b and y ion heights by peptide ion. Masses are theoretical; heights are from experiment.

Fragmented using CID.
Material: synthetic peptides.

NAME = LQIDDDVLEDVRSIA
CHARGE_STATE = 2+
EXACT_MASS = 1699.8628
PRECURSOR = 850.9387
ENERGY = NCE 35
m/z,intensidad,asignación
242.150,3.5,b2
290.171,0.6,y3
355.234,4.8,b3
395.209,0.3,y7^2+
446.272,31.4,y4
451.751,0.1,y8^2+
470.261,3.7,b4
501.285,0.9,y9^2+
545.341,22.5,y5
585.288,6.6,b5
616.312,0.6,y11^2+
660.367,32.8,y6
700.315,10.5,b6
706.357,10.1,b12^2+
730.367,3.3,y13^2+
749.873,68.4,b13^2+
789.410,42.0,y7
794.397,6.0,y14^2+
799.383,24.0,b7
806.415,100.0,b14^2+
902.494,54.2,y8
912.467,14.1,b8
1001.563,12.6,y9
1041.510,15.8,b9
1116.589,12.5,y10
1156.537,14.0,b10
1231.616,11.6,y11
1255.605,21.5,b11
1346.643,21.2,y12
1411.706,9.4,b12
1459.728,27.9,y13
1498.738,3.2,b13
1611.822,0.1,b14

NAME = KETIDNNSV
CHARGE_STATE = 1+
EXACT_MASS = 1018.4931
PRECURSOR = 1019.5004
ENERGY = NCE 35
m/z,intensidad,asignación
359.193,2.3,b3
433.204,1.4,y4
472.277,15.1,b4
548.231,7.9,y5
587.304,100.0,b5
661.315,7.5,y6
701.346,23.5,b6
762.363,18.8,y7
815.389,41.0,b7
891.405,7.6,y8
902.421,55.3,b8

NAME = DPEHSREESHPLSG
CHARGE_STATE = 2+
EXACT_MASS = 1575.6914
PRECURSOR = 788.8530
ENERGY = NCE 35
m/z,intensidad,asignación
276.155,0.3,y3
342.130,0.3,b3
373.208,8.2,y4
426.186,0.4,b7^2+
428.196,0.4,y8^2+
479.188,0.4,b4
510.267,1.4,y5
534.223,0.7,b9^2+
549.762,0.9,y10^2+
566.221,0.3,b5
597.299,2.1,y6
602.753,3.7,b10^2+
618.292,6.3,y11^2+
651.279,2.4,b11^2+
682.813,2.0,y12^2+
707.821,11.4,b12^2+
722.322,10.0,b6
726.342,1.8,y7
731.339,100.0,y13^2+
751.337,4.3,b13^2+
851.364,0.5,b7
855.384,0.3,y8
980.407,2.4,b8
1011.485,0.4,y9
1067.439,0.7,b9
1098.517,1.4,y10
1204.498,12.5,b10
1235.576,0.5,y11

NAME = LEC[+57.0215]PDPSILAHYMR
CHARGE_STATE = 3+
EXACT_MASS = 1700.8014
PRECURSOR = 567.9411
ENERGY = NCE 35
m/z,intensidad,asignación
175.119,1.1,y1
235.115,0.6,y3^2+
243.134,10.6,b2
303.644,0.5,y4^2+
306.159,1.6,y2
339.163,0.7,y5^2+
395.705,0.9,y6^2+
403.165,17.1,b3
452.247,0.7,y7^2+
469.223,1.5,y3
500.217,2.5,b4
544.289,15.7,y9^2+
601.803,2.3,y10^2+
606.282,2.3,y4
615.244,2.6,b5
617.300,1.0,b11^2+
650.329,92.8,y11^2+
677.319,1.7,y5
698.832,0.5,b12^2+
712.297,0.7,b6
730.345,100.0,y12^2+
764.352,1.0,b13^2+
790.403,1.4,y6
794.866,3.3,y13^2+
799.329,0.6,b7
903.487,0.2,y7
912.413,0.6,b8
990.519,0.1,y8
1025.497,0.3,b9
1087.572,1.7,y9
1096.534,0.1,b10
1202.599,0.1,y10
1233.593,0.1,b11
1299.651,0.1,y11

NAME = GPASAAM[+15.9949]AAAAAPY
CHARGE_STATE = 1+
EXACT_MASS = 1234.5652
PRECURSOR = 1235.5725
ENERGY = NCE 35
m/z,intensidad,asignación
350.171,0.1,y3
384.188,0.2,b5
421.208,0.1,y4
455.225,1.0,b6
492.245,0.3,y5
563.282,0.3,y6
602.260,1.0,b7
634.320,0.1,y7
673.297,2.5,b8
744.334,6.5,b9
781.355,0.6,y8
815.372,12.4,b10
852.392,0.4,y9
886.409,31.2,b11
923.429,0.2,y10
957.446,100.0,b12
1010.461,0.2,y11
1054.499,2.3,b13
1081.498,0.1,y12
1178.551,0.1,y13

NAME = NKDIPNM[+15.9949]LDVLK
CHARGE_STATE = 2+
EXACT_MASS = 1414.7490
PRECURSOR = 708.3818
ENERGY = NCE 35
m/z,intensidad,asignación
243.145,5.7,b2
260.197,2.8,y2
358.172,10.5,b3
359.265,6.1,y3
415.197,0.1,b7^2+
471.256,33.6,b4
473.257,1.0,y8^2+
474.292,2.0,y4
529.253,1.0,b9^2+
529.799,1.0,y9^2+
568.309,1.0,b5
578.787,5.1,b10^2+
587.313,2.9,y10^2+
587.376,2.9,y5
635.329,2.3,b11^2+
651.360,4.8,y11^2+
682.352,3.1,b6
734.412,1.1,y6
829.387,1.0,b7
848.455,2.1,y7
942.471,1.2,b8
945.507,100.0,y8
1057.498,9.3,b9
1058.591,24.3,y9
1156.567,6.4,b10
1173.618,30.7,y10
1269.651,5.6,b11
1301.713,0.1,y11